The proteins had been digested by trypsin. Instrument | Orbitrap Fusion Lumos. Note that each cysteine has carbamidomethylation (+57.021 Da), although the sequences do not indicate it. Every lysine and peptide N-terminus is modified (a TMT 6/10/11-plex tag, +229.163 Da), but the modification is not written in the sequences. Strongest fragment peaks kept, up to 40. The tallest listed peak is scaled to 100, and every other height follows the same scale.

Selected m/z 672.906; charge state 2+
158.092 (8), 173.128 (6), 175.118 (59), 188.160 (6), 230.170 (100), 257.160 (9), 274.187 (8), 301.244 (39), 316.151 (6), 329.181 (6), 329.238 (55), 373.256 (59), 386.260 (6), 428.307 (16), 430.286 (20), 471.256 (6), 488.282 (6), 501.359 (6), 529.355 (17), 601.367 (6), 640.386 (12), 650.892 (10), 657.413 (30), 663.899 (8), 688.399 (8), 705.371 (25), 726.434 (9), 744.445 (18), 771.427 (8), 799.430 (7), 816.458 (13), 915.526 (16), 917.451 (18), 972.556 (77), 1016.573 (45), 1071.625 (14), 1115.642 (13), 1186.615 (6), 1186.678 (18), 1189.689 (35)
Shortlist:
1) VTVQSLDVVR (very high)
Mods: only the fixed ones; Monoisotopic mass: 1343.7976 Da; Share of listed intensity explained: 80%
Fragment annotation:
* 158.09 = y1-NH3
* 175.12 = y1
* 230.17 = whole tag
* 257.16 = y2-NH3
* 274.19 = y2
* 301.24 = a1
* 316.15 = internal-SLD
* 329.18 = internal-TVQ
* 329.24 = b1
* 373.26 = y3
* 430.29 = b2
* 471.26 = y4-NH3
* 488.28 = y4
* 501.36 = a3
* 529.36 = b3
* 601.37 = y5
* 640.39 = b4-NH3
* 657.41 = b4
* 663.90 = parent-H2O 2+
* 688.40 = y6
* 726.43 = b5-H2O
* 744.45 = b5
* 799.43 = y7-NH3
* 816.46 = y7
* 915.53 = y8
* 972.56 = b7
* 1016.57 = y9
* 1071.63 = b8